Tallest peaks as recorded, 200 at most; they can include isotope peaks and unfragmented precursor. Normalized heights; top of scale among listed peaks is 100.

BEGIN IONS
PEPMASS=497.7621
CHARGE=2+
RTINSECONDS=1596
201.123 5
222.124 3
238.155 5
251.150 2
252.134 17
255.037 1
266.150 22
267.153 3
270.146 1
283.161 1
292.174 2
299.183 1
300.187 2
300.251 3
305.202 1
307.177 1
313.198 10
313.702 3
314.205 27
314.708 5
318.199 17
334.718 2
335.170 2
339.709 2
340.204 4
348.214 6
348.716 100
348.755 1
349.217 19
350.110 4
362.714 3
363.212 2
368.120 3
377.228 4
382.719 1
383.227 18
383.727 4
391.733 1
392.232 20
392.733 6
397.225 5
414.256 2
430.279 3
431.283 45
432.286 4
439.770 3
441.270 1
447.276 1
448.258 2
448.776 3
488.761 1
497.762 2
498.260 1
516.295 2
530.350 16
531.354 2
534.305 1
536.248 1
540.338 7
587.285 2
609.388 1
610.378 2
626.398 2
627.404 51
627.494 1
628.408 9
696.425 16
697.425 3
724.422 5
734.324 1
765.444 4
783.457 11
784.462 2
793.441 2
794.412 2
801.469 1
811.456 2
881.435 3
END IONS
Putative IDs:
1) LSS(ph)PVLHR(+6), probability 0.99
Mods: phosphorylation on S3 and a heavy SILAC label on R8; Chemical formula: C34[13C]6H70N13O14P; Share of listed intensity explained: 69%; Protein: Drebrin (DBN1, Q16643); Location: 140-147; Protein's organism: Homo sapiens; Measured neutral mass: 993.510 Da
Matched peaks: 201.123: b2, 251.150: internal LH, 255.037: internal SS(ph), 270.146: b3-H3PO4, 300.187: y2-H2O, 314.205: y5^2, 314.708: y5^2 isotope, 318.199: y2, 348.716: y6-H3PO4^2, 349.217: y6-H3PO4^2 isotope, 350.110: b3-H2O, 368.120: b3, 392.232: y7-H3PO4^2, 392.733: y7-H3PO4^2 isotope, 414.256: y3-NH3, 431.283: y3, 432.286: y3 isotope, 448.776: precursor-H3PO4^2, 488.761: precursor-H2O^2, 497.762: precursor^2, 498.260: precursor^2 isotope, 530.350: y4, 531.354: y4 isotope, 610.378: y5-NH3, 627.404: y5, 628.408: y5 isotope, 696.425: y6-H3PO4, 697.425: y6-H3PO4 isotope, 783.457: y7-H3PO4, 784.462: y7-H3PO4 isotope, 881.435: y7

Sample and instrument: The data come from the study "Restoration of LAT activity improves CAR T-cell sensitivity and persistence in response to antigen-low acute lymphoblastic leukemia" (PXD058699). The sample is from Homo sapiens. Sample conditions: strain: Jurkat (CD22BBz CAR clone) co-incubated with NALM6; material: cells; time: 15 min co-incubation; extract: phosphopeptides (TiO2 and Fe-NTA enrichment); fraction: high pH fraction 5. Digestion enzyme: trypsin. Fragment spectra were generated by HCD and measured on Q Exactive HF-X.